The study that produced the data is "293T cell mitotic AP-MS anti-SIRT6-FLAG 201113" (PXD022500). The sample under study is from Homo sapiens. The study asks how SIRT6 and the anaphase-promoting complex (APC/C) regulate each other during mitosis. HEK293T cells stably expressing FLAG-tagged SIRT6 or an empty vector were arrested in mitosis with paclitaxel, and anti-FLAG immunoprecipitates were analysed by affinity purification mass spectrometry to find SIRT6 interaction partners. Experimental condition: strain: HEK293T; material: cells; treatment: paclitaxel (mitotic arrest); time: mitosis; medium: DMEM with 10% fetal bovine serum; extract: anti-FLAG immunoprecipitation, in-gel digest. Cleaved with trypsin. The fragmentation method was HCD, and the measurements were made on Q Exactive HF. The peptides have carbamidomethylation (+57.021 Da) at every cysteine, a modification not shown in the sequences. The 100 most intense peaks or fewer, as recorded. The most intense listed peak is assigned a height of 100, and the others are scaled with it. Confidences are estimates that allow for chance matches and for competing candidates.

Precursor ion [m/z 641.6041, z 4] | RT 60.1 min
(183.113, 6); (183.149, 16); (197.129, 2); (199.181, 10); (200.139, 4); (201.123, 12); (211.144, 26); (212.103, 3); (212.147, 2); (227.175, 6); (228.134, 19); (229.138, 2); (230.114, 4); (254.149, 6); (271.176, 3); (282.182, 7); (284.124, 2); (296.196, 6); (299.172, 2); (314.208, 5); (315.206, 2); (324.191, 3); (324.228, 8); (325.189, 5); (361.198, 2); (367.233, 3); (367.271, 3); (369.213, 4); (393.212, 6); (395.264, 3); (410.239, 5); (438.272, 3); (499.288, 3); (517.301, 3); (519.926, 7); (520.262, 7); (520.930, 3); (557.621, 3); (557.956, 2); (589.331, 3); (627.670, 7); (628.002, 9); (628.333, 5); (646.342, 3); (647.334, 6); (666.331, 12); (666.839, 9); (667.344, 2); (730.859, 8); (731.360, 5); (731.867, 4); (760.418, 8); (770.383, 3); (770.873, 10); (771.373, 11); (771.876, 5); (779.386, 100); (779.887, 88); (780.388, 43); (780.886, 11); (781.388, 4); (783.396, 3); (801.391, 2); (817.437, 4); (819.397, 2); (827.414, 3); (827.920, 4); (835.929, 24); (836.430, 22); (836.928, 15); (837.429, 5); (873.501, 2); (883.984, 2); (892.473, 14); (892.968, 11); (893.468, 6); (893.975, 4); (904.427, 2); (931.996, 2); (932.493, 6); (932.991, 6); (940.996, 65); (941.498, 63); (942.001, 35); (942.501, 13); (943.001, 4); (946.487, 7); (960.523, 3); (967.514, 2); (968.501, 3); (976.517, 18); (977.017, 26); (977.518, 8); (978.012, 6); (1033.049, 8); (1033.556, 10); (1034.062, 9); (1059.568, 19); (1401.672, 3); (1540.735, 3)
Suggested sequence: GVAASLLAPLLPEGIKEEEERWR
Posterior probability: 99%
Other candidates: none
Modifications: none
Theoretical neutral mass: 2562.3806 Da
From protein: Formin-binding protein 4 (FNBP4, Q8N3X1)
Species: Homo sapiens
Observed mass: 2562.387 Da
What each peak is: 183.113 = internal-SL-H2O | 183.149 = internal-PL-CO | 199.181 = internal-LL-CO | 200.139 = a3 | 201.123 = internal-SL | 211.144 = internal-PL | 212.103 = internal-AAS-H2O | 212.147 = internal-PL+i | 227.175 = internal-LL | 228.134 = b3 | 229.138 = b3+i | 230.114 = internal-AAS | 271.176 = a4 | 282.182 = internal-LAP | 284.124 = internal-PEG | 296.196 = internal-SLL-H2O | 299.172 = b4 | 314.208 = internal-SLL | 324.228 = internal-PLL | 361.198 = y2 | 395.264 = internal-LLAP | 499.288 = b6 | 517.301 = y3 | 519.926 = y12^3 | 520.262 = y12^3+i | 557.621 = y13^3 | 557.956 = y13^3+i | 627.670 = y15^3 | 628.002 = y15^3+i | 628.333 = y4-H2O | 646.342 = y4 | 730.859 = y11^2 | 731.360 = y11^2+i | 731.867 = y11^2+2i | 770.383 = y12-H2O^2 | 770.873 = y12-NH3^2 | 771.373 = y12-NH3^2+i | 771.876 = y12-NH3^2+2i | 779.386 = y12^2 | 779.887 = y12^2+i | 780.388 = y12^2+2i | 780.886 = y12^2+3i | 827.414 = y13-NH3^2 | 827.920 = y13-NH3^2+i | 835.929 = y13^2 | 836.430 = y13^2+i | 836.928 = y13^2+2i | 837.429 = y13^2+3i | 892.473 = y14^2 | 892.968 = y14^2+i | 893.468 = y14^2+2i | 893.975 = y14^2+3i | 904.427 = y6 | 931.996 = y15-H2O^2 | 940.996 = y15^2 | 941.498 = y15^2+i | 942.001 = y15^2+2i | 942.501 = y15^2+3i | 967.514 = y16-H2O^2 | 976.517 = y16^2 | 977.017 = y16^2+i | 977.518 = y16^2+2i | 978.012 = y16^2+3i | 1033.049 = y17^2 | 1033.556 = y17^2+i | 1034.062 = y17^2+2i | 1540.735 = y12-NH3